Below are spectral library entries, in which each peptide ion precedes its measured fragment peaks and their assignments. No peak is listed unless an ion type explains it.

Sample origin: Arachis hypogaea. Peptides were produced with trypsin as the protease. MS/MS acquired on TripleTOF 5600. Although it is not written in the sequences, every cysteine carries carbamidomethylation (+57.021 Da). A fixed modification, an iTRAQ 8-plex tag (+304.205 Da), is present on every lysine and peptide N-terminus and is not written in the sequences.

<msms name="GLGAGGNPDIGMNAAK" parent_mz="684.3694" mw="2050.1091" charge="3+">
<mass_to_charge>229.09 305.21 383.19 447.32 451.32 475.31 522.36 532.34 593.40 603.38 660.39 707.42 717.43 831.46 895.50 1026.51 1043.53</mass_to_charge>
<rel>15 26 23 26 97 46 69 51 29 42 19 29 41 100 37 25 34</rel>
<annotation>"GGN internal" "whole tag" "PDIG internal" "a2+" "y1+" "b2+" "y2+" "b3+" "y3+" "b4+" "b5+" "y4+" "b6+" "b7+" "y6+" "b9-NH3+" "b9+"</annotation>
</msms>
Match confidence: secure

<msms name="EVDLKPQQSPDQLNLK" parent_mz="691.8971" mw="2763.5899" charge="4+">
<mass_to_charge>354.18 406.26 434.26 451.32 533.33 564.41 648.35 661.43 678.46 1193.74 1633.93</mass_to_charge>
<rel>16 18 50 100 39 15 60 15 15 61 14</rel>
<annotation>"PQQ internal" "a1+" "b1+" "y1+" "b2+" "y2+" "b3+" "y3-NH3+" "y3+" "b5+" "b9+"</annotation>
</msms>
Match confidence: secure

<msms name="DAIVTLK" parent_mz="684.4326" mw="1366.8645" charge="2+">
<mass_to_charge>305.21 392.25 420.24 451.32 463.28 491.27 564.40 576.36 604.36 665.45 675.42 703.42 764.50 786.46 804.47 877.61 899.53 917.57 948.65 1367.87</mass_to_charge>
<rel>10 3 63 28 8 51 8 14 42 8 4 19 7 13 7 4 4 6 7 100</rel>
<annotation>"whole tag" "a1+" "b1+" "y1+" "a2+" "b2+" "y2+" "a3+" "b3+" "y3+" "p-H2O++" "b4+" "y4+" "b5-H2O+" "b5+" "y5+" "b6-H2O+" "b6+" "y6+" "p+"</annotation>
</msms>
Match confidence: secure

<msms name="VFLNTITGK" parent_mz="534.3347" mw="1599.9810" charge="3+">
<mass_to_charge>187.14 188.10 198.09 215.14 216.10 228.13 233.16 261.16 305.21 375.20 376.28 404.28 451.32 508.34 523.35 551.35 591.37 609.39 636.44 664.44 722.47 778.48 861.52 879.53</mass_to_charge>
<rel>6 4 9 3 6 4 5 3 20 2 13 100 15 34 18 74 2 55 7 33 4 32 17 4</rel>
<annotation>"TI-CO internal" "NT-CO internal" "NT-H2O internal" "TI internal" "NT internal" "LN internal" "FL-CO internal" "FL internal" "whole tag" "FLN internal" "a1+" "b1+" "y1+" "y2+" "a2+" "b2+" "y3-H2O+" "y3+" "a3+" "b3+" "y4+" "b4+" "b5-H2O+" "b5+"</annotation>
</msms>
Match confidence: secure

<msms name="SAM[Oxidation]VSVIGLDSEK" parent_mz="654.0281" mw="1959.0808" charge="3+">
<mass_to_charge>392.25 439.24 445.27 451.32 463.29 580.35 610.32 667.39 681.40 709.38 778.41 782.43 796.42 895.48 895.51 952.51 1008.59 1065.58 1065.61</mass_to_charge>
<rel>20 21 12 100 20 18 49 46 12 26 48 34 19 39 36 25 15 16 28</rel>
<annotation>"b1+" "y5-H2O++" "b2-H2O+" "y1+" "b2+" "y2+" "b3+" "y3+" "a4+" "b4+" "b5-H2O+" "y4+" "b5+" "b6+" "y5+" "y6+" "b7+" "b8+" "y7+"</annotation>
</msms>
Match confidence: secure